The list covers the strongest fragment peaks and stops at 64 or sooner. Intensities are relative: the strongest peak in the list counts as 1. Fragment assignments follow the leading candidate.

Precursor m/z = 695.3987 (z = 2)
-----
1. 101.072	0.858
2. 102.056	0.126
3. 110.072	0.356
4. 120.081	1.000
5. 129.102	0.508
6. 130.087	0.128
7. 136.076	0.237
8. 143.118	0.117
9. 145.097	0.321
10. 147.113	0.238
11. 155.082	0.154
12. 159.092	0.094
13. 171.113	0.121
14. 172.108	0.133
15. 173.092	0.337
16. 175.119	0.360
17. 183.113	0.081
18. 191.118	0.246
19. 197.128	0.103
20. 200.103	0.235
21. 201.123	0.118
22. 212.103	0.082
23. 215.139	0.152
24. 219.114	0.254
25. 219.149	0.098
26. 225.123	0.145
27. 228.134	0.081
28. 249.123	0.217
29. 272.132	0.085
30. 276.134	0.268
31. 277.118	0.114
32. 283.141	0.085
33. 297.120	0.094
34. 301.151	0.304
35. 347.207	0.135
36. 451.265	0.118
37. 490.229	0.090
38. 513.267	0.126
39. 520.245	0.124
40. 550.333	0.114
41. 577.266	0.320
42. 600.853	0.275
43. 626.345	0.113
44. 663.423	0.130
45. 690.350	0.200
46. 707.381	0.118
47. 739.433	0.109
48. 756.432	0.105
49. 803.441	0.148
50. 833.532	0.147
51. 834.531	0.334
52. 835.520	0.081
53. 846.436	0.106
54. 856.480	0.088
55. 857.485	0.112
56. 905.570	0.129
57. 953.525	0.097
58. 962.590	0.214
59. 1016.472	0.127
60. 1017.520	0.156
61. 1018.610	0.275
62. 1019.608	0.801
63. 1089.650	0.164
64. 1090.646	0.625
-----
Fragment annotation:
101.072,imm Q
175.119,y1
173.092,b2
145.097,a2
301.151,b3
1018.610,y10
136.076,imm Y
1089.650,y11
155.082,b2-H2O
833.532,y7
663.423,y5
451.265,y3
550.333,y4
283.141,b3-H2O
Likeliest peptide: TAQAGGAGLIVYLR [99%]
Precursor error: +3.8 ppm
Matched intensity: 27%
Backbone bonds with an ion: 8 of 13
Taxon: Myxococcus xanthus
Precursor neutral mass: 1388.783 Da

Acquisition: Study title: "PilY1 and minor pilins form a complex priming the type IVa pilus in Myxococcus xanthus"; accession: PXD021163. The sample originates from Myxococcus xanthus DK 1622. The digestion used trypsin. Recorded on Q Exactive.